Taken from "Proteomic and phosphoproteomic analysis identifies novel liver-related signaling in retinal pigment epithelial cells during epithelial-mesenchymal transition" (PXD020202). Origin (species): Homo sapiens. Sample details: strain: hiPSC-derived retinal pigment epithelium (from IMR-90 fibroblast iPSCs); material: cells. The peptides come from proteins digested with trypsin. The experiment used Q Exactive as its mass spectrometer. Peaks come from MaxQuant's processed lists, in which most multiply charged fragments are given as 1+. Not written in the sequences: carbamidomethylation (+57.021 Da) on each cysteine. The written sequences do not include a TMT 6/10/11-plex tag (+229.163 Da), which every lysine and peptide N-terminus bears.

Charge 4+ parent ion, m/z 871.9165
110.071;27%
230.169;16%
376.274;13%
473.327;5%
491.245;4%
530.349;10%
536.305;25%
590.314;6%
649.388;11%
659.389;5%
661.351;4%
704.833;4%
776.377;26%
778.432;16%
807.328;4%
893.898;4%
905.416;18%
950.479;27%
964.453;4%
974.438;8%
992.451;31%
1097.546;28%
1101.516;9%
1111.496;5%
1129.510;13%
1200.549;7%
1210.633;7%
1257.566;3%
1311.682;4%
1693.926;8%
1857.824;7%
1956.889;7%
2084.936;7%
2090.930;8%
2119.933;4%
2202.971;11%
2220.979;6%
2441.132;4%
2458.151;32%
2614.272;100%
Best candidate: GDTSEDASIHRLEGT[+79.9663]DLDCQVGGLICK
Assignment confidence: 0.50
Not ruled out: GDTSEDAS[+79.9663]IHRLEGTDLDCQVGGLICK [0.10]
Same sequence; the site is what is uncertain.
Matched peaks (first sequence):
110.071;27% immonium H
230.169;16% cleaved tag
376.274;13% y1
473.327;5% none
491.245;4% none
530.349;10% none
536.305;25% y2
590.314;6% none
649.388;11% y3
659.389;5% none
661.351;4% none
704.833;4% none
776.377;26% none
778.432;16% none
807.328;4% none
893.898;4% none
905.416;18% b7
950.479;27% none
964.453;4% none
974.438;8% b8-H2O
992.451;31% b8
1097.546;28% none
1101.516;9% none
1111.496;5% b18²⁺
1129.510;13% none
1200.549;7% none
1210.633;7% none
1257.566;3% none
1311.682;4% none
1693.926;8% none
1857.824;7% none
1956.889;7% y15-NH3
2084.936;7% none
2090.930;8% none
2119.933;4% none
2202.971;11% none
2220.979;6% none
2441.132;4% none
2458.151;32% none
2614.272;100% none